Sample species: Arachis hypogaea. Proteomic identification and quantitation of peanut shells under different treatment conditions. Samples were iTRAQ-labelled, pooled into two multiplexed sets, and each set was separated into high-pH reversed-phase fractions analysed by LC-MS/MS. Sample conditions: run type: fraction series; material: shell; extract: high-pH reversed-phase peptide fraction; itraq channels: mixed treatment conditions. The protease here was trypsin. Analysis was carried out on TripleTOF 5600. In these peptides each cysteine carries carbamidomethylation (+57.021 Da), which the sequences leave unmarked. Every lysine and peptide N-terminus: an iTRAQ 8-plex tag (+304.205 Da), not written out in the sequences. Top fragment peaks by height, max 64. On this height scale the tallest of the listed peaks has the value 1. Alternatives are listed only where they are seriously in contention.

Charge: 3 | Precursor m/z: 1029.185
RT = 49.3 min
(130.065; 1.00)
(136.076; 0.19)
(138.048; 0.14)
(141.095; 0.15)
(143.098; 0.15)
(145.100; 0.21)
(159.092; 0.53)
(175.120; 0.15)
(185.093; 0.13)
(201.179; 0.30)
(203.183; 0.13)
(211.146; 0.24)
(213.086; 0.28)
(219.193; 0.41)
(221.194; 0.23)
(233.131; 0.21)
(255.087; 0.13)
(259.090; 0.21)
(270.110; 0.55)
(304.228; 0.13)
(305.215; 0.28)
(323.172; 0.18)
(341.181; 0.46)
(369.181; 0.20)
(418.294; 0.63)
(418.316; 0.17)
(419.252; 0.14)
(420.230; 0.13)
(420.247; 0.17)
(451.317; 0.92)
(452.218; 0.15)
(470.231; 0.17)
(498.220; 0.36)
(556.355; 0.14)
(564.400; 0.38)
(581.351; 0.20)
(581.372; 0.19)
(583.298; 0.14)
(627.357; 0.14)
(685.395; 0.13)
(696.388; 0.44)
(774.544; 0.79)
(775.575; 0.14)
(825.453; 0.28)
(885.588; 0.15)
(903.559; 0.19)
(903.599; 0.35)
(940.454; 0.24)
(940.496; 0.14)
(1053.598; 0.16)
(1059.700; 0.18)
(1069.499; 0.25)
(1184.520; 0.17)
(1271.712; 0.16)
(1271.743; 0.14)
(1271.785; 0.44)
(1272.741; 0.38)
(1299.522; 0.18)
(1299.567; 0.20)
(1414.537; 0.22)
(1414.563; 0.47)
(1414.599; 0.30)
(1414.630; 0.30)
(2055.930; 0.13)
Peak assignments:
y1+ +K 451.317
y2+ +L 564.400
y4+ +PL 774.544
y5+ +E 903.599
y9+ 1271.743
b1+ +I 418.294
b2+ +Y 581.351
b3+ +D 696.388
b5+ +ED 940.454
b6+ +E 1069.499
b7+ +D 1184.520
b8+ +D 1299.567
b9+ +D 1414.563
y5-H2O+ 885.588
int PDG 270.110
int PDGVE 498.220
imm. Y 136.076
imm. W 159.092
Candidates: {"IYDEDEDDDWTLPDGVEPLLK": "99%"}
Theoretical neutral mass: 3084.5277 Da | Intensity explained: 41% | Cleavages seen: 13 of 20 | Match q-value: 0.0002 | Source protein: MPN domain-containing protein (Ahy_A07g037399, A0A445CIN5) | Organism: Arachis hypogaea | Residues whose order the peaks leave open: E4-D5, W10-L12, P13-V16, P18-L19